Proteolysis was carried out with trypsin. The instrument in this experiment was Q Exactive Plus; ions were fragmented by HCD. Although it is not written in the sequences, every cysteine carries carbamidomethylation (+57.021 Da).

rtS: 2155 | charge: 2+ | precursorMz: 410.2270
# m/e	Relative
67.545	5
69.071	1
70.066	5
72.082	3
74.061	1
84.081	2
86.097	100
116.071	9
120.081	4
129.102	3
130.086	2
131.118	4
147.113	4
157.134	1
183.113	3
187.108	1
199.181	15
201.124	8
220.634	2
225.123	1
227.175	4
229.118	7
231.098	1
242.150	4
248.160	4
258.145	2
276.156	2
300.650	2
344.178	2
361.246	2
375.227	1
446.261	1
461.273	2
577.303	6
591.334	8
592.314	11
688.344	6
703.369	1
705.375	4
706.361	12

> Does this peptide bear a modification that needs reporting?
None.

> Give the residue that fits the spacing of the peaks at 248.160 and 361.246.
Gap of 113.086 observed, consistent with residue mass 113.084 for leucine or isoleucine (L/I).

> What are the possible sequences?
LDTELTK (0.98)

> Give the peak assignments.
y1 at 147.113, y2 at 248.160, y3 at 361.246, y5 at 591.334, y6 at 706.361, b2 at 229.118, y1-H2O at 129.102, y1-NH3 at 130.086, a2 at 201.124, int(TE) at 231.098, imm(T) at 74.061, imm(K-NH3) at 84.081, imm(L/I) at 86.097

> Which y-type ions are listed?
y1, y2, y3, y5 and y6.

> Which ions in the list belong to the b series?
b2.